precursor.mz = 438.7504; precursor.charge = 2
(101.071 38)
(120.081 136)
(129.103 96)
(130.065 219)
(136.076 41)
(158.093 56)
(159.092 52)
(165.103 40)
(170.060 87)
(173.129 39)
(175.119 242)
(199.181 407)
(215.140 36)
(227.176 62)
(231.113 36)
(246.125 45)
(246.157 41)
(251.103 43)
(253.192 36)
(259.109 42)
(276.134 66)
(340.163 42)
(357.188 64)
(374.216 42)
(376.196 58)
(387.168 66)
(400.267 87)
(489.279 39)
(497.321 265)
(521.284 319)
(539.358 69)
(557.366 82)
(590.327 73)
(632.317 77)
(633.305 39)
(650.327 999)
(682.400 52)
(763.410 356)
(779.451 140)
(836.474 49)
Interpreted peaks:
Q immonium 101.07
F immonium 120.08
y1-NH3 158.09
y1 175.12
a2 199.18
b2 227.18
y2 246.16
int(FQ) 276.13
y3-NH3 357.19
y3 374.22
y4 521.28
y5-H2O 632.32
y5-NH3 633.31
y5 650.33
y6 763.41
Peptide candidates: {"IIEFQAR": 0.99}
Formula: C40H65N11O11
Calculated monoisotopic mass: 875.4865 Da
Share of listed intensity explained: 62%
Bond coverage: 6 of 6
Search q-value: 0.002
From protein: Unconventional myosin-VIIa (Myo7a, P97479)
Taxon: Mus musculus
Precursor neutral mass: 875.486 Da
Order not fixed by the main ion series: none

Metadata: The study's record names Homo sapiens and Mus musculus. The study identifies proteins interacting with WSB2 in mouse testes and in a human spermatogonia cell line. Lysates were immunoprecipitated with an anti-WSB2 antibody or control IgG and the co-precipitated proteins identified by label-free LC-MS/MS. Conditions of this sample: material: testis lysate; treatment: anti-WSB2 pull-down. Enzyme used for proteolysis: trypsin. The measurements were made on Orbitrap Fusion Lumos. Fragment peaks have been charge-reduced to 1+ wherever their charge could be determined.